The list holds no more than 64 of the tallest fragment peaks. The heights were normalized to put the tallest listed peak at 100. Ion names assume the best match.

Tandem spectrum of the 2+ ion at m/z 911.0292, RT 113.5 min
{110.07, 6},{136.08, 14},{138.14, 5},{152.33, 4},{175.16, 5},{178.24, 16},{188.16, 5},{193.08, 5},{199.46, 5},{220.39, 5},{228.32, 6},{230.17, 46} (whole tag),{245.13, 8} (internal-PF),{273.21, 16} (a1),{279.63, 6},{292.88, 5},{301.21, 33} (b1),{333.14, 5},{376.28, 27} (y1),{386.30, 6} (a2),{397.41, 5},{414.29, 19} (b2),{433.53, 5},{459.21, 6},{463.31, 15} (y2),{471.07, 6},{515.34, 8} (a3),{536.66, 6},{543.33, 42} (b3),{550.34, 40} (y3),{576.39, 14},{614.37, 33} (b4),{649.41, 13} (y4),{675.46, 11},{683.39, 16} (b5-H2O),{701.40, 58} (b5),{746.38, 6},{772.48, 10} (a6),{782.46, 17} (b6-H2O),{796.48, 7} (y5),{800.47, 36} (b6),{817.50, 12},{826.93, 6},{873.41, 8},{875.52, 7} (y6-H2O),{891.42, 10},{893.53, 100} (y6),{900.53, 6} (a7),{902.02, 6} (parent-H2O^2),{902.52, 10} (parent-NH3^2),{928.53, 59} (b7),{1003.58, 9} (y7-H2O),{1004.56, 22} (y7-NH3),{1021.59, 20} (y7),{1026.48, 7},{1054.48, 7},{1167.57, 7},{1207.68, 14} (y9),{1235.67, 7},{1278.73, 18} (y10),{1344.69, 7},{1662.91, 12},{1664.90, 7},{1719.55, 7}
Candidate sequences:
- [TMT6plex]-ALEASVQPFVSSK[TMT6plex] (confidence 0.99)
PTMs: a TMT 6/10/11-plex tag on the N-terminus and a TMT 6/10/11-plex tag on K13
Chemical formula: C77[13C]8H139N17[15N]2O24
Calculated monoisotopic mass: 1820.0449 Da
Matched intensity: 74%
Backbone bonds with an ion: 12 of 12
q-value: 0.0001
Source protein: Enoyl-[acyl-carrier-protein] reductase, mitochondrial (MECR, A0ABI8A2H0)
Organism: Felis catus
Precursor neutral mass: 1820.044 Da

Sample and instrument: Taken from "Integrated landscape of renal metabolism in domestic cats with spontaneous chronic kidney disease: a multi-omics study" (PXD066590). Organism: Felis catus. Experimental condition: material: kidney medulla. The proteins were cleaved with trypsin. These spectra were measured on Orbitrap Fusion Lumos.